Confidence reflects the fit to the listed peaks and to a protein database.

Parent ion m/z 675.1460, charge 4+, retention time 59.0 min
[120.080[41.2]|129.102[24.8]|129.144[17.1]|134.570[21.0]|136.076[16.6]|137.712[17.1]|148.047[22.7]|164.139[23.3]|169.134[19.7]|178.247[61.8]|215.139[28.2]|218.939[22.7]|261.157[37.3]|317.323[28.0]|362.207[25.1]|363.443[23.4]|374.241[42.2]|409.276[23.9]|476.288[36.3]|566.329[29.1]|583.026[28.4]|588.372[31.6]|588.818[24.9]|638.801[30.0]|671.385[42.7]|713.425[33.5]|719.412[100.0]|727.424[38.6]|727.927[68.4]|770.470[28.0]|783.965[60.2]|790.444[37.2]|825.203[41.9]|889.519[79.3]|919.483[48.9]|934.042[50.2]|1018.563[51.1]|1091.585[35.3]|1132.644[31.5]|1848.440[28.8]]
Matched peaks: 129.102 -> y(1)-H2O, 261.157 -> y(2), 374.241 -> y(3), 566.329 -> y(10)++, 588.372 -> y(5), 719.412 -> y(6), 727.424 -> b(13)++, 783.965 -> b(14)++, 790.444 -> b(7), 889.519 -> y(8), 919.483 -> b(8), 1018.563 -> y(9)
What it could be:
1. LPETIHVEPKPVIIIEGIMTLLNK (highly likely, 90%)
PTMs: none
Formula: C125H213N29O34S
Calculated monoisotopic mass: 2696.5550 Da
Intensity explained: 40%
Bond coverage: 10 of 23
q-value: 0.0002
From protein: Uridine kinase (udk, A0A2G9IEV2)
Protein positions: 96-119
Species: Prevotella intermedia

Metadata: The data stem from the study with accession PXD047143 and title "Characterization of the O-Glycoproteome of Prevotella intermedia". The material is from Prevotella intermedia ATCC 25611 = DSM 20706. Sample details: strain: ATCC 25611. The protease here was trypsin. Source instrument: Orbitrap Fusion Lumos.